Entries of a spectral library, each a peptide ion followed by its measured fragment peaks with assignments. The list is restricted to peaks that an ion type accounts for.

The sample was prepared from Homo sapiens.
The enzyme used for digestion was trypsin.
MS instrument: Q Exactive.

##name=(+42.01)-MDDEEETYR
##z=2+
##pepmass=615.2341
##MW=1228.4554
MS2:
1) m/z 112.087 intensité 10 = immonium R-NH3
2) m/z 136.075 intensité 43 = immonium Y
3) m/z 146.063 intensité 100 = a1
4) m/z 157.108 intensité 5 = y1-H2O
5) m/z 158.092 intensité 31 = y1-NH3
6) m/z 174.058 intensité 61 = b1
7) m/z 175.118 intensité 93 = y1
8) m/z 203.066 intensité 26 = int(DD-CO)
9) m/z 213.086 intensité 14 = int(ET-H2O)
10) m/z 217.081 intensité 10 = int(DE-CO)
11) m/z 227.066 intensité 3 = int(DE-H2O)
12) m/z 231.060 intensité 30 = int(DD)
13) m/z 231.097 intensité 10 = int(ET)
14) m/z 237.122 intensité 25 = int(TY-CO)
15) m/z 241.081 intensité 33 = int(EE-H2O)
16) m/z 245.076 intensité 17 = int(DE)
17) m/z 259.092 intensité 17 = int(EE)
18) m/z 265.118 intensité 9 = int(TY)
19) m/z 289.085 intensité 8 = b2
20) m/z 321.155 intensité 27 = y2-NH3
21) m/z 338.181 intensité 23 = y2
22) m/z 342.092 intensité 7 = int(DDE-H2O)
23) m/z 342.129 intensité 6 = int(EET-H2O)
24) m/z 356.108 intensité 3 = int(DEE-H2O)
25) m/z 360.103 intensité 15 = int(DDE)
26) m/z 360.140 intensité 4 = int(EET)
27) m/z 374.119 intensité 3 = int(DEE)
28) m/z 421.218 intensité 4 = y3-H2O
29) m/z 422.203 intensité 5 = y3-NH3
30) m/z 439.228 intensité 36 = y3
31) m/z 489.145 intensité 3 = int(DDEE)
32) m/z 550.261 intensité 12 = y4-H2O
33) m/z 551.246 intensité 3 = y4-NH3
34) m/z 568.271 intensité 33 = y4
35) m/z 679.303 intensité 13 = y5-H2O
36) m/z 697.313 intensité 35 = y5
37) m/z 808.346 intensité 16 = y6-H2O
38) m/z 826.355 intensité 28 = y6
39) m/z 941.382 intensité 16 = y7
40) m/z 1038.398 intensité 4 = y8-H2O
41) m/z 1056.408 intensité 14 = y8
Match confidence: 99%

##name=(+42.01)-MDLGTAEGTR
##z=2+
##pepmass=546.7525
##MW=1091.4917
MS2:
1) m/z 112.087 intensité 13 = immonium R-NH3
2) m/z 146.063 intensité 73 = a1
3) m/z 158.092 intensité 38 = y1-NH3
4) m/z 174.058 intensité 100 = b1
5) m/z 175.119 intensité 90 = y1
6) m/z 259.140 intensité 13 = y2-NH3
7) m/z 289.085 intensité 32 = b2
8) m/z 316.161 intensité 19 = y3-NH3
9) m/z 333.188 intensité 39 = y3
10) m/z 337.166 intensité 8 = y7-H2O++
11) m/z 374.175 intensité 6 = a3
12) m/z 445.202 intensité 9 = y4-NH3
13) m/z 462.231 intensité 14 = y4
14) m/z 533.268 intensité 18 = y5
15) m/z 634.314 intensité 15 = y6
16) m/z 673.324 intensité 26 = y7-H2O
17) m/z 674.314 intensité 5 = y7-NH3
18) m/z 691.335 intensité 89 = y7
19) m/z 786.412 intensité 7 = y8-H2O
20) m/z 804.419 intensité 12 = y8
21) m/z 919.446 intensité 6 = y9
Match confidence: 99%